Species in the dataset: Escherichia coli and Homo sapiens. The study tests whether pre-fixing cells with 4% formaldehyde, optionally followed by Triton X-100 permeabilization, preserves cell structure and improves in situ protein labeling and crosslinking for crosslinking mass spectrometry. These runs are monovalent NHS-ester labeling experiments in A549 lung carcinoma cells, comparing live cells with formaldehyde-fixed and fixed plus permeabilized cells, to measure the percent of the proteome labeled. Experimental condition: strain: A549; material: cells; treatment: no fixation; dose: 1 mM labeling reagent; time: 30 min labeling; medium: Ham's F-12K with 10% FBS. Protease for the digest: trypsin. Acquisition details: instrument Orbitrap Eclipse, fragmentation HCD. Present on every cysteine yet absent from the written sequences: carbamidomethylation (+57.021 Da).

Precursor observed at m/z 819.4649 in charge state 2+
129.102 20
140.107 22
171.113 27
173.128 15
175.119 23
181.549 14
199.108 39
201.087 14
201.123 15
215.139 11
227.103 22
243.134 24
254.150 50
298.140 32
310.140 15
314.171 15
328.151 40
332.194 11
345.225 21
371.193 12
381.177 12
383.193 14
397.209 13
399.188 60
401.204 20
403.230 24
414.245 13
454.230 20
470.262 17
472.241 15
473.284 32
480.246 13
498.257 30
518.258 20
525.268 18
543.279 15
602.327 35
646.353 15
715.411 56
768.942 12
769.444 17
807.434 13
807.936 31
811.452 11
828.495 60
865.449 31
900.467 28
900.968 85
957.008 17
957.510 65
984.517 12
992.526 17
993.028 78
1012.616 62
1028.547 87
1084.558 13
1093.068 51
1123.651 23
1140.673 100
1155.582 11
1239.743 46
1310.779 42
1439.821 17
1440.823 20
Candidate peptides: {"TPEAVQK(+56.03)LLEQGLR": "90%"}
Formula: C72H124N20O23
Calculated mass: 1636.9148 Da
Taxon: Homo sapiens
Precursor neutral mass: 1636.915 Da
Fragment ions:
- 171.113: a2
- 175.119: y1
- 199.108: b2
- 201.087: internal EA
- 215.139: internal LE-CO
- 227.103: internal PE
- 243.134: internal LE
- 298.140: internal PEA
- 310.140: b3-H2O
- 328.151: b3
- 345.225: y3
- 371.193: a4
- 381.177: b4-H2O
- 397.209: b7-NH3++
- 399.188: b4
- 470.262: a5
- 473.284: y4
- 480.246: b5-H2O
- 498.257: b5
- 525.268: internal PEAVQ
- 602.327: y5
- 715.411: y6
- 768.942: y13++
- 769.444: y13++ isotope
- 828.495: y7
- 1012.616: y8
- 1123.651: y9-NH3
- 1140.673: y9
- 1239.743: y10
- 1310.779: y11
- 1439.821: y12
- 1440.823: y12 isotope